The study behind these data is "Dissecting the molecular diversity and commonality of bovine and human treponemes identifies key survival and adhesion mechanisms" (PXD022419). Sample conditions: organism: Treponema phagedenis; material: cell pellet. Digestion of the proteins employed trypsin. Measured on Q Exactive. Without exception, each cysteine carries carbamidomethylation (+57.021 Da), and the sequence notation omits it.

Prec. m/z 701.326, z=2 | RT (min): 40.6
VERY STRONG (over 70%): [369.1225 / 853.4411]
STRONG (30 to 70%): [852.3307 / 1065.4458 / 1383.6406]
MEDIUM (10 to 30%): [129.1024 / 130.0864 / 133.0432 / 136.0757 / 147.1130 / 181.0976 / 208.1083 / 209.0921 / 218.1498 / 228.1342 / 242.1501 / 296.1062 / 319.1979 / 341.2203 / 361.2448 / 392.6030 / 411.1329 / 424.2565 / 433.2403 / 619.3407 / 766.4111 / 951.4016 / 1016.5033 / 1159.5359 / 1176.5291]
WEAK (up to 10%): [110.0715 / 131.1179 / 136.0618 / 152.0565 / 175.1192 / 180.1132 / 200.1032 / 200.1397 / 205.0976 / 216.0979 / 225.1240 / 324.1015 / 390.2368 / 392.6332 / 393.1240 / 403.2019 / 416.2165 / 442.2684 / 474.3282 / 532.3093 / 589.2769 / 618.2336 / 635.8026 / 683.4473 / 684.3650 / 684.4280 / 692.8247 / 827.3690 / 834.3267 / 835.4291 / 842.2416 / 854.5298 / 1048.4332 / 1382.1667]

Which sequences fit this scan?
{"QPCYSFSVNTAK": "99%"}

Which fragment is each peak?
b3-NH3	369.1225
y8	853.4411
b7-H2O	852.3307
b9-H2O	1065.4458
y6	619.3407
b8-H2O	951.4016
y4	433.2403
y1	147.1130
internal CY-CO	296.1062
y7	766.4111
imm(C(cam))	133.0432
y1-H2O	129.1024
b2-H2O	208.1083
y10	1176.5291
y9	1016.5033
y3	319.1979
y2	218.1498
imm(Y)	136.0757
y1-NH3	130.0864
b2-NH3	209.0921
internal CYS	411.1329
internal NT	216.0979
y2-H2O	200.1397
y5	532.3093
internal CY	324.1015
internal CYS-H2O	393.1240
y8-H2O	835.4291
y4-NH3	416.2165
b5-H2O	618.2336

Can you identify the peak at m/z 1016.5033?
m/z 1016.5033 = y9; the last 9 residues (YSFSVNTAK), charge 1+.

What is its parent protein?
UDP-N-acetylmuramyl-tripeptide synthetase (murE, A0AAE6IR27, Treponema phagedenis), residues 306 to 317.

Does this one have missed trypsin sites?
None were missed.